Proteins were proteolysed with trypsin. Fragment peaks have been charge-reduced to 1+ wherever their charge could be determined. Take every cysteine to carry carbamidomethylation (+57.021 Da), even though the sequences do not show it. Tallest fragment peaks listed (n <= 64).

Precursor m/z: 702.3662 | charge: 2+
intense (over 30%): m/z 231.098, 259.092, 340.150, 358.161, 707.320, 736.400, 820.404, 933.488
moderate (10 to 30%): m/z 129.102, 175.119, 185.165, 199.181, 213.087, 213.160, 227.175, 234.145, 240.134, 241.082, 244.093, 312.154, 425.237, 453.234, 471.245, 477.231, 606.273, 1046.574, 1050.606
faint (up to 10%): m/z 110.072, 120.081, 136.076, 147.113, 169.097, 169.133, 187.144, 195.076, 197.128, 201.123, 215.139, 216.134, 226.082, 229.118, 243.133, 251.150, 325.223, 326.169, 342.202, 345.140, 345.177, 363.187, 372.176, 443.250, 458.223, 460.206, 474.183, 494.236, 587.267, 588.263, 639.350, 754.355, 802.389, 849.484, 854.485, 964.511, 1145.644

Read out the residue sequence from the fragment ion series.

For the precursor at m/z 702.3662 in charge state 2+, the neutral mass is 1402.718 Da.

y ions in order from the C-terminus, measured from water plus a proton (19.018):
y1 147.113: +128.095 = K
y2 234.145: +87.032 = S
y3 363.187: +129.042 = E
y4 477.231: +114.044 = N
y5 606.273: +129.042 = E
y6 707.320: +101.047 = T
y7 820.404: +113.084 = L/I
y8 933.488: +113.084 = L/I
y9 1046.574: +113.086 = L/I
y10 1145.644: +99.070 = V
Subtracting the last y ion from MH+: 258.08 = a mass that would fit E + E

Starting from a proton (1.007), the b series reads from the N-terminus:
b2 259.092: +258.085 = a mass that would fit E + E
b3 358.161: +99.069 = V
b4 471.245: +113.084 = L/I

Result: {258.085}VLLLTENESK, incomplete where a mass is shown. L stands for leucine or isoleucine, which have the same mass.

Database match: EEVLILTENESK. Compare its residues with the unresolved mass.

258.085 = EE (calculated 258.085)
Whole peptide: calculated 1402.719 Da, measured 1402.718.

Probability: 0.99
Peak assignments:
129.102,y1-H2O
147.113,y1
185.165,VL-CO internal
187.144,LT-CO internal
197.128,LT-H2O internal
199.181,LI-CO internal
201.123,EV-CO internal
213.160,VL internal
215.139,LT internal
216.134,y2-H2O
226.082,EN-H2O internal
227.175,LI internal
229.118,EV internal
231.098,a2
234.145,y2
241.082,b2-H2O
244.093,EN internal
259.092,b2
340.150,b3-H2O
342.202,EVL internal
345.140,TEN internal
345.177,y3-H2O
358.161,b3
363.187,y3
443.250,a4
453.234,b4-H2O
458.223,LTEN internal
460.206,y4-NH3
471.245,b4
474.183,TENE internal
477.231,y4
588.263,y5-H2O
606.273,y5
707.320,y6
802.389,y7-H2O
820.404,y7
933.488,y8
1046.574,y9
1145.644,y10